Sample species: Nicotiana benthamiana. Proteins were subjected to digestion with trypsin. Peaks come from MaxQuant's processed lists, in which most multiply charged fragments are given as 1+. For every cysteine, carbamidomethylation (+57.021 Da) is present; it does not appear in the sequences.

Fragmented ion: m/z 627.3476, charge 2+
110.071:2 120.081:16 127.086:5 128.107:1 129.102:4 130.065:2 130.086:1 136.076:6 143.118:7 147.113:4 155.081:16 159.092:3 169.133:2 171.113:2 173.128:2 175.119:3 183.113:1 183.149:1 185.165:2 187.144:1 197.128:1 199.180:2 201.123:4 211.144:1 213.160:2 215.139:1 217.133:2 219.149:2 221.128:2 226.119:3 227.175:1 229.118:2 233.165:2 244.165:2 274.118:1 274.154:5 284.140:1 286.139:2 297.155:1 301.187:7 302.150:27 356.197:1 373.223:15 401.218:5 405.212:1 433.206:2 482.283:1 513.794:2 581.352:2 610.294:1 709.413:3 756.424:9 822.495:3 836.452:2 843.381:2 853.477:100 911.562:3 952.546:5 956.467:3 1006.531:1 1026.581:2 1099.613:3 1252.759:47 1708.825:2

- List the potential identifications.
  - GPFVPPEELLR, 99%

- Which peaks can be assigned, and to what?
  120.081 imm(F), 127.086 a2, 155.081 b2, 169.133 int. VP-CO, 175.119 y1, 197.128 int. VP, 199.180 int. LL-CO, 227.175 int. LL, 274.154 a3, 284.140 b3-H2O, 302.150 b3, 373.223 a4, 401.218 b4, 756.424 y6, 836.452 y7-NH3, 853.477 y7, 952.546 y8, 1099.613 y9

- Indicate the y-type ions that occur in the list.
  y1, y6, y7, y8 and y9.